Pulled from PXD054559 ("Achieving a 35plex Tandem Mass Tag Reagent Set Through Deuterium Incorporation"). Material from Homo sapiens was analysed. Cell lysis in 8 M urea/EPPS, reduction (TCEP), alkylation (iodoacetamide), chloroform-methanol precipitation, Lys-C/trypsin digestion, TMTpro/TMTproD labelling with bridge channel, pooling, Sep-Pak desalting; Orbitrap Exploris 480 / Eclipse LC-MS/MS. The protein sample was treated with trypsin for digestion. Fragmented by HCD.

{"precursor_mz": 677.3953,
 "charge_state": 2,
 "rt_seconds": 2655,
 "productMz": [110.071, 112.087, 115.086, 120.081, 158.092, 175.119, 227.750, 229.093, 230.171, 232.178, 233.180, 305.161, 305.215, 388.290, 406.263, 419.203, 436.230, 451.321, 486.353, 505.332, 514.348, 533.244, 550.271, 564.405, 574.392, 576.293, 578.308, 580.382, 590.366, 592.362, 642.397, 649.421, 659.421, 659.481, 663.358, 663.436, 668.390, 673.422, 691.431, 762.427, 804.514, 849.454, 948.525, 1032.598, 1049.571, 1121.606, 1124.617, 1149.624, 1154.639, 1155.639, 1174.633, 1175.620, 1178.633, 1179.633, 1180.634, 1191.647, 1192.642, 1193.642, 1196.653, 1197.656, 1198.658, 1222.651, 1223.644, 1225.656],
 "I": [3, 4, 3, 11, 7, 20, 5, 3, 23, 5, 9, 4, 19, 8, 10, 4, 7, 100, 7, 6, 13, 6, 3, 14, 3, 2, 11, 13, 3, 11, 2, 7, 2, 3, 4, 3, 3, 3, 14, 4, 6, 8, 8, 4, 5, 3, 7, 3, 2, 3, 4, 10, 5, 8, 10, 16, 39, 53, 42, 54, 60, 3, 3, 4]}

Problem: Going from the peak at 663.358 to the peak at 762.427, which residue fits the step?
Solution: Gap of 99.069 observed, consistent with residue mass 99.068 for valine (V).

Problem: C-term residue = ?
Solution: R = arginine.

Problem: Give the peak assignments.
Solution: y1+ (175.119); y4+ (436.230); y5+ (550.271); y6+ (663.358); y7+ (762.427); y8+ (849.454); y9+ (948.525); b1+ (406.263); b2+ (505.332); b3+ (592.362); b4+ (691.431); b5+ (804.514); b8+ (1032.598); y1-NH3+ (158.092); y2-NH3+ (305.161); y4-NH3+ (419.203); y5-NH3+ (533.244); b4-H2O+ (673.422); a4+ (663.436); parent-H2O++ (668.390); R-NH3 immonium (112.087); F immonium (120.081); tag ion (305.215)

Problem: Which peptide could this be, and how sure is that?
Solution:
1. [TMTpro]-TVSVLNGGFR: secure

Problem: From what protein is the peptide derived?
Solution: Thiosulfate sulfurtransferase (TST, Q16762), residues 123 to 132.

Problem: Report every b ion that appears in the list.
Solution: b1, b2, b3, b4, b5 and b8.